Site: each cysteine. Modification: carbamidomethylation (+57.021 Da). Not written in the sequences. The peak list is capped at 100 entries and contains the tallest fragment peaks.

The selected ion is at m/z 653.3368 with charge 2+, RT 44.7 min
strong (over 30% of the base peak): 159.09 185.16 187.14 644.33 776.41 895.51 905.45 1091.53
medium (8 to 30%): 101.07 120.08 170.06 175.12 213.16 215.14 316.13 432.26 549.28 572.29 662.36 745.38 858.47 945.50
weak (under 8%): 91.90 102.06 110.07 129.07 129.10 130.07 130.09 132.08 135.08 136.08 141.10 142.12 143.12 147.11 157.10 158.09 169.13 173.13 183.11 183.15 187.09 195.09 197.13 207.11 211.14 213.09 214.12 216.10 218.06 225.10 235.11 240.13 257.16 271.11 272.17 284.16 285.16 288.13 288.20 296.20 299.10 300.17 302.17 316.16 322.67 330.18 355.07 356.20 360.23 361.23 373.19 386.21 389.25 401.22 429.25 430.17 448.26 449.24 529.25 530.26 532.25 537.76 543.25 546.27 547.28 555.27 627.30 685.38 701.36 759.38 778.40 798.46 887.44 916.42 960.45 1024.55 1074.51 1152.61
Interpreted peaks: 175.12 y1 | 288.20 y2 | 389.25 y3 | 549.28 y4 | 662.36 y5 | 776.41 y6 | 905.45 y7 | 1091.53 y8 | 546.27 y8 2+ | 215.14 b2 | 401.22 b3 | 530.26 b4 | 158.09 y1-NH3 | 532.25 y4-NH3 | 759.38 y6-NH3 | 887.44 y7-H2O | 1074.51 y8-NH3 | 537.76 y8-NH3 2+ | 197.13 b2-H2O | 187.14 a2 | 644.33 precursor-H2O 2+ | 272.17 internal LW-CO | 288.13 internal WE-CO | 300.17 internal LW | 316.13 internal WE | 430.17 internal WEN | 102.06 immonium E | 159.09 immonium W
What it could be:
- TLWENLCTIR, 0.99
Chemical formula: C57H92N16O17S; Calculated monoisotopic mass: 1304.6547 Da; Precursor error: +3.3 ppm; Protein's organism: Homo sapiens; Measured neutral mass: 1304.659 Da; Residues whose order the peaks leave open: T1-L2

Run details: The sample comes from Homo sapiens. Recorded for this sample: strain: HEK293T; material: cells; treatment: paclitaxel (mitotic arrest); time: mitosis; medium: DMEM with 10% fetal bovine serum; extract: anti-FLAG immunoprecipitation, in-gel digest. Proteins were proteolysed with trypsin. Acquisition details: instrument Q Exactive HF, fragmentation HCD.